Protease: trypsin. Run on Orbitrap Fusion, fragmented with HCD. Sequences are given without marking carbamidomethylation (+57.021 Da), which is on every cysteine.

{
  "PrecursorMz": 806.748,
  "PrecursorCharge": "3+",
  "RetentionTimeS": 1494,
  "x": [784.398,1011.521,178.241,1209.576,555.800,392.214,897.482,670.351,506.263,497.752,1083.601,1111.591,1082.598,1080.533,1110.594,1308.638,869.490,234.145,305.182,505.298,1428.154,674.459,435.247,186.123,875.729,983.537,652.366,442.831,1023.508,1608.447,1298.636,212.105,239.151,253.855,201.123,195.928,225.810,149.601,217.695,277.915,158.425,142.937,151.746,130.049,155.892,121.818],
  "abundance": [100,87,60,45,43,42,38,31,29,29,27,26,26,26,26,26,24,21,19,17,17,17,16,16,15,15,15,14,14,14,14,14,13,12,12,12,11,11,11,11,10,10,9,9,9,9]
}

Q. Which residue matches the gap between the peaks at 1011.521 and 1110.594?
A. The gap equals 99.073 and corresponds to valine (V), which has a residue mass of 99.068.

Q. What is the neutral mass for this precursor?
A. It is 2417.222 Da, since (m/z − 1.00728) × 3 gives that value.

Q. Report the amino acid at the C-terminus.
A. Residue: lysine (K).

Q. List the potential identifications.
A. VRLGEDNINVVEGNEQFISASK [near certain]

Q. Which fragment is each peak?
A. {"201.123": "int(IS)", "234.145": "y2", "239.151": "b2-NH3", "305.182": "y3", "392.214": "y4", "497.752": "b9-NH3^2+", "505.298": "y5", "506.263": "b9^2+", "555.800": "b10^2+", "652.366": "y6", "670.351": "b6", "784.398": "b7", "869.490": "a8", "897.482": "b8", "1011.521": "b9", "1023.508": "y9", "1080.533": "y10", "1082.598": "a10", "1083.601": "a10 M+1", "1110.594": "b10", "1111.591": "b10 M+1", "1209.576": "y11", "1308.638": "y12"}

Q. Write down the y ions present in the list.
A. y2, y3, y4, y5, y6, y9, y10, y11 and y12.

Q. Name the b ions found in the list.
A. b6, b7, b8, b9 and b10.

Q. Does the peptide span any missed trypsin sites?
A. 1 (after R2).